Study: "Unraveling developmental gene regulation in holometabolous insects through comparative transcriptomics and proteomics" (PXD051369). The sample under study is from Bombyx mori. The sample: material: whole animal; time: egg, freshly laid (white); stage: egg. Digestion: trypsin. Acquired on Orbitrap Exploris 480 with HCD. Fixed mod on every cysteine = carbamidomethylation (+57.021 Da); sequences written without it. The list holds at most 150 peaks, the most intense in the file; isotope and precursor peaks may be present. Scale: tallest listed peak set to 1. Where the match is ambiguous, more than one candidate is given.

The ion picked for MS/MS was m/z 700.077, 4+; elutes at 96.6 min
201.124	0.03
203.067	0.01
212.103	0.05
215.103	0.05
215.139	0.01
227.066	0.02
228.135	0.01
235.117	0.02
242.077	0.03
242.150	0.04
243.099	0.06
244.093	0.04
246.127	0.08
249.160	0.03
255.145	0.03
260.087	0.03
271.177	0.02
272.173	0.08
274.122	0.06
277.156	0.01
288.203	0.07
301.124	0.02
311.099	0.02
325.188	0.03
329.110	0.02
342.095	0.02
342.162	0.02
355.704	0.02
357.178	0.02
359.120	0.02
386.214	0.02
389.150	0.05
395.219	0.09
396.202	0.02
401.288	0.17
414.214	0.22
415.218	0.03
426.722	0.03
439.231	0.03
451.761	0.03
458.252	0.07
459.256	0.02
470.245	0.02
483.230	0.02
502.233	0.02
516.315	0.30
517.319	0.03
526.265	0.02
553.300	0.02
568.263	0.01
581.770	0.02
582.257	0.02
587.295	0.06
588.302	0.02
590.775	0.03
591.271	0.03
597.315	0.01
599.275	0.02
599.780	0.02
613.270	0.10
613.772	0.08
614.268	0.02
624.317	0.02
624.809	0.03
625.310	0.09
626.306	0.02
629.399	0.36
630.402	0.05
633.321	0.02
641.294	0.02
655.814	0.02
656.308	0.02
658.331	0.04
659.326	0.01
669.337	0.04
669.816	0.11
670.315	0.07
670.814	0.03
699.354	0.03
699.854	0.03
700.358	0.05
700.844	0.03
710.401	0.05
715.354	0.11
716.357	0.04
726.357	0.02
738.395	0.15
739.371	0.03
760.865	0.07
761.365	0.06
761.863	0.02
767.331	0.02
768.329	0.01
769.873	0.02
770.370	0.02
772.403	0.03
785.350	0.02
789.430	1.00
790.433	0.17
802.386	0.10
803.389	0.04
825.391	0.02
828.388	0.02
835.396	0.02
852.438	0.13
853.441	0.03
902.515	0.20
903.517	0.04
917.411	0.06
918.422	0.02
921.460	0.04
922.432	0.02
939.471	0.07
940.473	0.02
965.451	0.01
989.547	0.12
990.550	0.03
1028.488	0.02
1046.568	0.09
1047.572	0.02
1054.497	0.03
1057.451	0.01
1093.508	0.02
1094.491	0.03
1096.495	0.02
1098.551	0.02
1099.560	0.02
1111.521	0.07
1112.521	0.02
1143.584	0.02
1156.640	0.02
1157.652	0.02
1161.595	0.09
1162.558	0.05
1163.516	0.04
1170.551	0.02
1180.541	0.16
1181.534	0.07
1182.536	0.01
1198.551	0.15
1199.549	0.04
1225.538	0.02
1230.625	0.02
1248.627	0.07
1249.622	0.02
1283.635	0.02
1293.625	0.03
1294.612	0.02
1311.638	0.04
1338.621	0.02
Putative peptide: [Acetyl]-AEVYSHVHMELISVDQDSGAEWPR
Confidence in the match: 0.80
Also possible: another sequence or form - 0.20
Precursor neutral mass: 2796.279 Da
Labelled peaks: y2+ at 272.173; y3+ at 458.252; y4+ at 587.295; y5+ at 658.331; y6+ at 715.354; y7+ at 802.386; y8+ at 917.411; b2+ at 243.099; b3+ at 342.162; b7+ at 828.388; b8+ at 965.451; b8++ at 483.230; b9+ at 1096.495; b10+ at 1225.538; b10++ at 613.270; b11+ at 1338.621; b11++ at 669.816; b12++ at 726.357; b13++ at 769.873; y2-NH3+ at 255.145; y7-NH3+ at 785.350; b13-H2O++ at 760.865; a2+ at 215.103; y3+ M+1 at 459.256; y4+ M+1 at 588.302; b10++ M+1 at 613.772; b10++ M+2 at 614.268; b11++ M+1 at 670.315; b11++ M+2 at 670.814; y6+ M+1 at 716.357; b13-H2O++ M+1 at 761.365; b13-H2O++ M+2 at 761.863; b13++ M+1 at 770.370; y7+ M+1 at 803.389; y8+ M+1 at 918.422